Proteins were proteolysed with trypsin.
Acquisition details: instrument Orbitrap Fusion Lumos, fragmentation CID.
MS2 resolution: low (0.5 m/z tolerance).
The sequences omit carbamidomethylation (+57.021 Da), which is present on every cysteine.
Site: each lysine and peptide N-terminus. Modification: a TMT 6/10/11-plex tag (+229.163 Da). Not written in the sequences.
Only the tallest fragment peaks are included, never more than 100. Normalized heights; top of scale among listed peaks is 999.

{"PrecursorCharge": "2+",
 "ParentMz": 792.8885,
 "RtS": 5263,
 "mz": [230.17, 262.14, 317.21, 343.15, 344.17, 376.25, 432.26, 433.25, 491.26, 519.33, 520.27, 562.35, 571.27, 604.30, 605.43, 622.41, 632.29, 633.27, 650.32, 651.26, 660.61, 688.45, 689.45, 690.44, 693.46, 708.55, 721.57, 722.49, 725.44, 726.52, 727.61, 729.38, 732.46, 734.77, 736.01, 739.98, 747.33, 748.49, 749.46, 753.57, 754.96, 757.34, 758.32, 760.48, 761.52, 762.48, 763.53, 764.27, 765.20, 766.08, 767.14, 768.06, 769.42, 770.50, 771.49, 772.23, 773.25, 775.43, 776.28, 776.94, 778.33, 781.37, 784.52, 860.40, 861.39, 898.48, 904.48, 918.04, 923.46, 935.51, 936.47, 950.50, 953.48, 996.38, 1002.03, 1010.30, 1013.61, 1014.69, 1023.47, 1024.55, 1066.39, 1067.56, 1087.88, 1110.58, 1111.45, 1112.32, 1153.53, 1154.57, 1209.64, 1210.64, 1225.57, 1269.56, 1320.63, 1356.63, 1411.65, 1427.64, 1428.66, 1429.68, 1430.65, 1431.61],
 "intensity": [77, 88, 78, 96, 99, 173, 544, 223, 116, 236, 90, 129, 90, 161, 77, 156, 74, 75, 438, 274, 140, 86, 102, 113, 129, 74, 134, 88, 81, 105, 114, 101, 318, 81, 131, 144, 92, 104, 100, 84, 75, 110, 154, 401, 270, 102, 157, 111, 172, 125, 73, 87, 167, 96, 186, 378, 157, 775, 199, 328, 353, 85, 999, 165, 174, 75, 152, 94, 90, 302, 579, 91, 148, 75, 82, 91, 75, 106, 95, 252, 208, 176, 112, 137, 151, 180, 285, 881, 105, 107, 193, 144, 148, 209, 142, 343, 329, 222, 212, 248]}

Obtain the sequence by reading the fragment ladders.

The 2+ precursor at m/z 792.8885 corresponds to a neutral mass of 1583.762 Da.

From a start of water plus a proton (19.018), the y ions read from the C-terminal end:
y(n) 562.35: +543.33 = a gap that fits K(+229.16) + W (order open)
y(n) 725.44: +163.09 = Y
y(n) 935.51: +210.07 = a gap that fits L/I + P (order open)
y(n) 1066.39: +130.88 = M
y(n) 1153.53: +87.14 = S
Whole peptide (MH+) minus the last y ion: 431.24 = a gap that fits A + M, or D + S, or T + T, after taking off the terminal +229.16 (order open)

b series read N-terminus first; origin at a proton (1.007):
b1 317.21: +316.20 = S with the terminal +229.16
b2 432.26: +115.05 = D
b3 519.33: +87.07 = S
b4 650.32: +130.99 = M
b5 747.33: +97.01 = P
b6 860.40: +113.07 = L/I
b7 1023.47: +163.07 = Y
b8 1110.58: +87.11 = S
Subtract the last b ion from the whole peptide (MH+, less water): 456.18 = a gap that fits K(+229.16) + V (order open)

Putting the steps together: SDSMPLYS[456.18 Da]. This is not a full sequence. L = Leu or Ile.

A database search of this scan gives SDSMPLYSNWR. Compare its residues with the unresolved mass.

The gap of 456.18 is NWR, calculated 456.223.
Its calculated mass is 1583.761 Da, and the precursor gives 1583.762.

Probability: 99%
Peak annotations: 317.21: b1; 344.17: y2-NH3; 432.26: b2; 491.26: a3; 519.33: b3; 520.27: b3 M+1; 562.35: y4; 622.41: a4; 632.29: b4-H2O; 633.27: b4-NH3; 650.32: b4; 725.44: y5; 729.38: b5-H2O; 747.33: b5; 860.40: b6; 935.51: y7; 1023.47: b7; 1066.39: y8; 1067.56: y8 M+1; 1110.58: b8; 1153.53: y9